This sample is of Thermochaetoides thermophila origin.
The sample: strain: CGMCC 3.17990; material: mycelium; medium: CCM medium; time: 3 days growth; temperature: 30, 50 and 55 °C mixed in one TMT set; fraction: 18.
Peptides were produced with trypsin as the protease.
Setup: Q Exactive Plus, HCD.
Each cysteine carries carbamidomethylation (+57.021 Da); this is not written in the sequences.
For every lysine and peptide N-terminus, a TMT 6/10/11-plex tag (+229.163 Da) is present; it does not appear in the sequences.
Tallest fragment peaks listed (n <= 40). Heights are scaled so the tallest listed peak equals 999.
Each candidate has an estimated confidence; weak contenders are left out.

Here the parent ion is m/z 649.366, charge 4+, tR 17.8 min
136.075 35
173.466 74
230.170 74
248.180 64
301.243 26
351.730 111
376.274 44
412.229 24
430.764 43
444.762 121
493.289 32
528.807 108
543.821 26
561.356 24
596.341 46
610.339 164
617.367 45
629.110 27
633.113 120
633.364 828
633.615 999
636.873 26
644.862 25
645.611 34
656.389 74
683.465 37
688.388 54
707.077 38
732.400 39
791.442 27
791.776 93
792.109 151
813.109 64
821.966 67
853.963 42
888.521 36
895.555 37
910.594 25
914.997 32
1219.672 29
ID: KDGEPAYPFQAVKPM[Oxidation]GR (0.90)
Modified residues: oxidation on M15
Formula: C109[13C]12H191N26[15N]3O31S
Theoretical neutral mass: 2593.4295 Da
Neutral mass: 2593.435 Da
Interpreted peaks:
mz,ion
136.075,immonium Y
230.170,whole tag
351.730,b2++
412.229,y4-CH4SO
444.762,b4++
493.289,b5++
528.807,b6++
610.339,b7++
633.364,parent-CH4SO++++
633.615,parent-CH4SO++++ iso1
644.862,parent-H2O++++
656.389,y10-CH4SO++
688.388,y10++
707.077,b13+++
732.400,b9++
821.966,y13-CH4SO++
853.963,y13++
888.521,b4
1219.672,b7